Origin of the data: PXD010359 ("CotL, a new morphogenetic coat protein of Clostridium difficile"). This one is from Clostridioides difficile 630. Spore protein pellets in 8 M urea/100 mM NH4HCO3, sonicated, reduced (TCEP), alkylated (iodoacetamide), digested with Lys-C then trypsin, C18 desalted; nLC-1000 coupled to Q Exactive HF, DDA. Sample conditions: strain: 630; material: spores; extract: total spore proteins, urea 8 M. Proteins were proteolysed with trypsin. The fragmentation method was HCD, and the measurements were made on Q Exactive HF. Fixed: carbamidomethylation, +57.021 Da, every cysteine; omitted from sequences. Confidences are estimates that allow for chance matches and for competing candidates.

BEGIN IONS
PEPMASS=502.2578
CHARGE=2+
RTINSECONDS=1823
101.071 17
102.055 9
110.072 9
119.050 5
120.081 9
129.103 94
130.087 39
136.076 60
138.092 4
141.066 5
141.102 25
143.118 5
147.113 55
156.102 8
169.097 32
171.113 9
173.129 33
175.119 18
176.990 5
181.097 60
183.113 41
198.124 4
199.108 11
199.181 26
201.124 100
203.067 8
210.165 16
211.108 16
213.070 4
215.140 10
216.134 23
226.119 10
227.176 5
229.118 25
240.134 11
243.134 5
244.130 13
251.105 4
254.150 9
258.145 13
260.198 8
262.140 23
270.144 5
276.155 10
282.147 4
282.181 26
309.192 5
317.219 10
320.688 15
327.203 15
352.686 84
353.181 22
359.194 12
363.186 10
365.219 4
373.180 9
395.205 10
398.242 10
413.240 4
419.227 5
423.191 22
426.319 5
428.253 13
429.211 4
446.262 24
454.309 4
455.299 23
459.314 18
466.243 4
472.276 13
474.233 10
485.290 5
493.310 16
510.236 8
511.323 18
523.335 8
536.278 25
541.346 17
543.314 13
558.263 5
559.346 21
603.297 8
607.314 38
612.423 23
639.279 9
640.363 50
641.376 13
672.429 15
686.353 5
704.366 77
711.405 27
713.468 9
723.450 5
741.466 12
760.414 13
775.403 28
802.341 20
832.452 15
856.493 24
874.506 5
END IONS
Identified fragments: a1 102.055 | y1-H2O 129.103 | y1-NH3 130.087 | y1 147.113 | a2 201.124 | b2-H2O 211.108 | b2 229.118 | APA internal 240.134 | y2-H2O 258.145 | y2 276.155 | b3-H2O 282.147 | PAL internal 282.181 | y6-CH4SO²⁺ 320.688 | y6²⁺ 352.686 | y3-CH4SO 359.194 | y3 423.191 | y4-CH4SO 472.276 | y4 536.278 | y5-CH4SO 543.314 | PALM(+15.99)E internal 558.263 | y5 607.314 | y6-CH4SO 640.363 | y6-H2O 686.353 | y6 704.366 | y7-CH4SO 711.405 | y7 775.403
Possible peptides:
#1 EVAPALM(+15.99)EK 0.99
Modified residues: oxidation on M7 | Molecular formula: C43H74N10O15S | Calculated monoisotopic mass: 1002.5056 Da | Intensity explained: 45% | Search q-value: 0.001 | Protein: Large ribosomal subunit protein uL5 (rplE, Q18CH2) | Protein's organism: Clostridioides difficile | Measured neutral mass: 1002.501 Da | Order taken from the database: E1-V2